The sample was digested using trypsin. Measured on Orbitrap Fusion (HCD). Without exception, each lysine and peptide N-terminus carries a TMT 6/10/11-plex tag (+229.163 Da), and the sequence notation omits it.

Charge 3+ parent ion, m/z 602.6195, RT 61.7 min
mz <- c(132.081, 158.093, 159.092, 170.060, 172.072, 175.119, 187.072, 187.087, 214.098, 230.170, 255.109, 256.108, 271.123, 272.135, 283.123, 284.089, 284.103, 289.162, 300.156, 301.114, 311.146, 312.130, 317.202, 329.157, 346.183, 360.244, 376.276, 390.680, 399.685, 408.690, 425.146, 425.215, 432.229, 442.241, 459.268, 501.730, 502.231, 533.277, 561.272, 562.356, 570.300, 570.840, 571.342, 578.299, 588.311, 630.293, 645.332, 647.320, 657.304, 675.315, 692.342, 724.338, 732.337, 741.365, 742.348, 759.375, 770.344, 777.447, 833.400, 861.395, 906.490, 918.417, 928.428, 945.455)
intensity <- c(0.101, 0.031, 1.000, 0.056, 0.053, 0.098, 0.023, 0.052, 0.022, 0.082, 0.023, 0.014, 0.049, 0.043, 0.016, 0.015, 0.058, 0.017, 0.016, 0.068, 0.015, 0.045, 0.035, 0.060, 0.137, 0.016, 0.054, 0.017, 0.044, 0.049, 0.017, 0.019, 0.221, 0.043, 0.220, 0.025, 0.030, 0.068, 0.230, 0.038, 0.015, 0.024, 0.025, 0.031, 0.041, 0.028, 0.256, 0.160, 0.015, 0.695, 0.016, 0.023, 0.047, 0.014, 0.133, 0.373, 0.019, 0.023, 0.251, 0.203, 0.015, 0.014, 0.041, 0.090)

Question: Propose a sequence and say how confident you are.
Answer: SDENWWNGEIGNR
Assignment confidence: 99%

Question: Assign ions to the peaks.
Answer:
| m/z | ion |
|---|---|
| 175.119 | y1 |
| 289.162 | y2 |
| 346.183 | y3 |
| 459.268 | y4 |
| 588.311 | y5 |
| 645.332 | y6 |
| 759.375 | y7 |
| 945.455 | y8 |
| 317.202 | b1 |
| 432.229 | b2 |
| 561.272 | b3 |
| 675.315 | b4 |
| 861.395 | b5 |
| 158.093 | y1-NH3 |
| 272.135 | y2-NH3 |
| 329.157 | y3-NH3 |
| 442.241 | y4-NH3 |
| 570.300 | y5-H2O |
| 741.365 | y7-H2O |
| 742.348 | y7-NH3 |
| 928.428 | y8-NH3 |
| 657.304 | b4-H2O |
| 533.277 | a3 |
| 647.320 | a4 |
| 833.400 | a5 |
| 172.072 | int(NG) |
| 187.072 | int(GE) |
| 300.156 | int(GEI) |
| 301.114 | int(NGE) |
| 159.092 | immonium W |
| 230.170 | intact tag |